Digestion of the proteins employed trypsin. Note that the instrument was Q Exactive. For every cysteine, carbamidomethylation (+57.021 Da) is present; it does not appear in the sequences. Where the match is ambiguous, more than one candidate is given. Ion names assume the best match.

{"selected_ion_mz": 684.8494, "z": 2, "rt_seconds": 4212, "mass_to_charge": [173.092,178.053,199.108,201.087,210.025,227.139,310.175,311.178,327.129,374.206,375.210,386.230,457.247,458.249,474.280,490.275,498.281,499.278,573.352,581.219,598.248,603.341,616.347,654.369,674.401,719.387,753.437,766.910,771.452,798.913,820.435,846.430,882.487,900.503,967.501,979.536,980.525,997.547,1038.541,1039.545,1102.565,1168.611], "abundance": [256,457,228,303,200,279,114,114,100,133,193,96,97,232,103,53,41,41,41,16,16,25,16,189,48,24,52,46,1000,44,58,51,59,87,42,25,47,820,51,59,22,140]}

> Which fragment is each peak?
{"474.280": "y3 +LWR", "573.352": "y4 +V", "674.401": "y5 +T", "771.452": "y6 +P", "386.230": "y6(2+)", "900.503": "y7 +E", "997.547": "y8 +P", "499.278": "y8(2+)", "1168.611": "y10 +GN", "201.087": "b2 +AE", "598.248": "b6", "753.437": "y6-H2O", "882.487": "y7-H2O", "979.536": "y8-H2O", "980.525": "y8-NH3", "490.275": "y8-H2O(2+)", "581.219": "b6-NH3", "173.092": "a2", "199.108": "PT internal"}

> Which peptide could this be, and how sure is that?
AEGNPEPTVLWR
Match confidence: 0.99
Competing matches: none

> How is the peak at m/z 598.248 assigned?
m/z 598.248 represents b6, namely the first 6 residues (AEGNPE), charge 1+.